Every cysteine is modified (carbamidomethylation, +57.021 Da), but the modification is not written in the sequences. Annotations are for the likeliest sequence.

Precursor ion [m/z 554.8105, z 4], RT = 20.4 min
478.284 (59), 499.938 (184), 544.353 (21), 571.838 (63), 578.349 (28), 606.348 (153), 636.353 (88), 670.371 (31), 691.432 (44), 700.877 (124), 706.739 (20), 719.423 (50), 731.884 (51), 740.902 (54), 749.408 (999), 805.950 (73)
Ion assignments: 544.353 (y4) | 571.838 (y9^2+) | 636.353 (y10^2+) | 700.877 (y11^2+) | 749.408 (y12^2+) | 499.938 (y12^3+) | 805.950 (y13^2+) | 478.284 (b4) | 606.348 (b5) | 719.423 (b6) | 740.902 (y12-NH3^2+) | 578.349 (a5) | 691.432 (a6)
Best match: LRHAQLPEEARELEKQLR (strong, 90%)
Modifications: none
Elemental formula: C95H162N32O29
Theoretical neutral mass: 2215.2185 Da
Precursor mass error: -2.5 ppm
Explained intensity: 95%
Cleavages seen: 7 of 17
Precursor neutral mass: 2215.213 Da

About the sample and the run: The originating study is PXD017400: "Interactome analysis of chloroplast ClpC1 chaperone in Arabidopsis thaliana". The sample under study is from Arabidopsis thaliana. Conditions of this sample: material: rosette leaf, StrepTactin affinity eluate. Protease used: trypsin. Mass spectrometer: Q Exactive.